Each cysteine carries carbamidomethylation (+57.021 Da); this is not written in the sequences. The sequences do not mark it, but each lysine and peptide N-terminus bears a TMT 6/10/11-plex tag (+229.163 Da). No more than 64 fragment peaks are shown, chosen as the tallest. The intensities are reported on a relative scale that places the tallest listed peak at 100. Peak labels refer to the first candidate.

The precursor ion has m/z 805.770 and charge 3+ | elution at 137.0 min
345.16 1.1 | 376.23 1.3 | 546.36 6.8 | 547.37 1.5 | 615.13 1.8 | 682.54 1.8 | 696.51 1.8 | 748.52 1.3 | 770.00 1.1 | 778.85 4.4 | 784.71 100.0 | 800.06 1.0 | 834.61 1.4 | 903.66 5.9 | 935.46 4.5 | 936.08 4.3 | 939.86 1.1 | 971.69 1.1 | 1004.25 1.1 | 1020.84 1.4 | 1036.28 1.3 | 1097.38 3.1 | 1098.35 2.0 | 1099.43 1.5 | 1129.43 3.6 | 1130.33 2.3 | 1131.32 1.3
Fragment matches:
546.36	y(3)
547.37	y(3) iso1
935.46	b(12)^2+
Plausible peptides:
1) DELGLNKYM(ox)ESDGIK [0.90]
Monoisotopic mass: 2414.2972 Da
Intensity explained: 8%
Bond coverage: 1 of 14
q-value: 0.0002
From protein: Carbamoyl-phosphate synthase [ammonia], mitochondrial (Cps1, P07756)
Location: 113-127
Taxon: Rattus norvegicus
Precursor neutral mass: 2414.288 Da
Residues whose order the peaks leave open: D1-D12, G13-K15

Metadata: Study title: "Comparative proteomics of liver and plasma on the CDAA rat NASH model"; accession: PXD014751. Derived from Rattus norvegicus. Sample details: strain: Han Wistar (RjHan:WI); time: 12 weeks on diet; diet: CDAA and CSAA animals mixed in one TMT plex. Cleaved with trypsin. Peptides were fragmented with CID and the spectra were recorded on Orbitrap Fusion Lumos. Fragment tolerance: 0.5 m/z.